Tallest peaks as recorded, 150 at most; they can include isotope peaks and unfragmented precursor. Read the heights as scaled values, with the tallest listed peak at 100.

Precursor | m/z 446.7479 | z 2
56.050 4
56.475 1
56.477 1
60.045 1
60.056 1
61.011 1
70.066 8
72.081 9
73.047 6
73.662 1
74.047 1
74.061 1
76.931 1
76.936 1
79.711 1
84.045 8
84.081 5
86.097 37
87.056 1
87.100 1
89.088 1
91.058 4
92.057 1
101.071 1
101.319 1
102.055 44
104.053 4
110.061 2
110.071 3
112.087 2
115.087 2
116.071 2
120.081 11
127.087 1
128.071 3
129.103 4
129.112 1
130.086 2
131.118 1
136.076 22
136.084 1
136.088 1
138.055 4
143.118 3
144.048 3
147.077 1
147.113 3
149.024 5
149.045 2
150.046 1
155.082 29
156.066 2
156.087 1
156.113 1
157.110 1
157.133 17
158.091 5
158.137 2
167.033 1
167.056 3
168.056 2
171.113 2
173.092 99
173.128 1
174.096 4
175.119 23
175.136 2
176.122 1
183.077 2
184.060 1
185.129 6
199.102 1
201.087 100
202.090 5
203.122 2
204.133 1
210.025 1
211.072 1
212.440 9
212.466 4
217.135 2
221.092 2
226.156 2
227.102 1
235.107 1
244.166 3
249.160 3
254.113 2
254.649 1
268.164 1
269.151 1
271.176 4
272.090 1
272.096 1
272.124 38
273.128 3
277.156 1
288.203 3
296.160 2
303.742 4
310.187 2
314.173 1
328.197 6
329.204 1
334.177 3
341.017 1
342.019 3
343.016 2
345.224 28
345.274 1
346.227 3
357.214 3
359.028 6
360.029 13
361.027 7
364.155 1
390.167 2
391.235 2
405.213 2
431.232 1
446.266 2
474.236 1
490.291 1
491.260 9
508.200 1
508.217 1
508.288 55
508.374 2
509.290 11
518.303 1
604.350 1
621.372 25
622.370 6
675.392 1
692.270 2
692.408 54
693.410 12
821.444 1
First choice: AEALYGLR (firm)
Molecular formula: C40H65N11O12; Monoisotopic mass: 891.4814 Da; Error: -0.2 ppm; Intensity explained: 73%; Cleavages seen: 7 of 7; Protein match: DNA polymerase I (polA, A0ABM9MRW5); Protein's organism: Fructobacillus tropaeoli; Neutral mass: 891.481 Da
Fragment annotation: imm E-H2O = 84.045; imm L/I = 86.097; imm L/I 13C = 87.100; imm E = 102.055; imm R-NH3 = 112.087; imm R = 129.112; imm Y = 136.076; internal GL-CO = 143.118; y1-H2O = 157.110; internal AL-CO = 157.133; y1-NH3 = 158.091; internal AL-CO 13C = 158.137; internal GL = 171.113; a2 = 173.092; a2 13C = 174.096; y1 = 175.119; y1 13C = 176.122; b2-H2O = 183.077; internal AL = 185.129; b2 = 201.087; b2 13C = 202.090; internal YG = 221.092; internal LY-CO = 249.160; b3-H2O = 254.113; y4++ = 254.649; y2-NH3 = 271.176; b3 = 272.124; b3 13C = 273.128; internal LY = 277.156; y2 = 288.203; internal EAL-H2O = 296.160; internal EAL = 314.173; y3-NH3 = 328.197; y3-NH3 13C = 329.204; internal LYG = 334.177; y3 = 345.224; y3 13C = 346.227; internal ALYG = 405.213; y4-NH3 = 491.260; y4 = 508.288; y4 13C = 509.290; y5-NH3 = 604.350; y5 = 621.372; y5 13C = 622.370; y6 = 692.408; y6 13C = 693.410; y7 = 821.444

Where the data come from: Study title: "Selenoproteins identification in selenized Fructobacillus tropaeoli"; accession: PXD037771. This one is from Fructobacillus tropaeoli. Conditions of this sample: strain: CRL 2034; material: cell-free extract; medium: MRSf; time: 24 h growth; extract: size-exclusion chromatography selenium peak fraction, trypsin digest. The peptides result from digestion with trypsin. MS/MS on Q Exactive HF, fragmentation by HCD.